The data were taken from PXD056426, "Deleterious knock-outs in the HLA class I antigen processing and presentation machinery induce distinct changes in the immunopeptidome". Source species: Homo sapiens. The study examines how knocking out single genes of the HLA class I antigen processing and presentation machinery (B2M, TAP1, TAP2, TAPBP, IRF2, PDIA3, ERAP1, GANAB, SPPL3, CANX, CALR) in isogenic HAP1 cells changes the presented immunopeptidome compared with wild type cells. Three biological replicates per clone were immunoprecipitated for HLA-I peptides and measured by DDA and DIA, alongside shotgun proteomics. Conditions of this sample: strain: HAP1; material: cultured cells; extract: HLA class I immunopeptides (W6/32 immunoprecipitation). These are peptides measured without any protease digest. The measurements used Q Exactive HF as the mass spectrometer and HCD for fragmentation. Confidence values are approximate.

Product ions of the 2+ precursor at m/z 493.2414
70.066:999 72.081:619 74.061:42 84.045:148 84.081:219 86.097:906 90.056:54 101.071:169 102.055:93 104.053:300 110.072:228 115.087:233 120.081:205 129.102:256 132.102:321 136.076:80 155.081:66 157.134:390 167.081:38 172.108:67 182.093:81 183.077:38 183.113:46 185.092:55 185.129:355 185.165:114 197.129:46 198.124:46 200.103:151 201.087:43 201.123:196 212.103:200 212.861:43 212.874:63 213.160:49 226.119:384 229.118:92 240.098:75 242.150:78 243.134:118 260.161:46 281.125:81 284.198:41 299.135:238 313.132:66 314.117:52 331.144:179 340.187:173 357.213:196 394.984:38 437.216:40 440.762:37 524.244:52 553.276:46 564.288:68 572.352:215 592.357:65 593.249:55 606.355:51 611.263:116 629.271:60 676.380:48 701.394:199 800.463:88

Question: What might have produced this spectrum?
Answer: QAMPNSPQL
P(correct): 0.90

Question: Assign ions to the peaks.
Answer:
70.066  immonium P
84.045  immonium Q-NH3
86.097  immonium L/I
101.071  a1
104.053  immonium M
132.102  y1
167.081  internal SP-H2O
172.108  a2
182.093  b2-H2O
183.077  b2-NH3
185.092  internal SP
198.124  internal PQ-CO
200.103  b2
212.103  internal PN
226.119  internal PQ
242.150  y2-H2O
243.134  y2-NH3
260.161  y2
281.125  internal PNS-H2O
299.135  internal PNS
313.132  b3-H2O
314.117  b3-NH3
331.144  b3
340.187  y3-NH3
357.213  y3
524.244  internal PNSPQ
611.263  b6-H2O
629.271  b6

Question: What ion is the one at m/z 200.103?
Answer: m/z 200.103 is b2: the first 2 residues (QA), charge 1+.

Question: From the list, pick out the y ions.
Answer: y1, y2 and y3.

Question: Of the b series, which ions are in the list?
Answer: b2, b3 and b6.

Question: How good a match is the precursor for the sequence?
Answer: Calc. m/z 493.2422, error -1.6 ppm.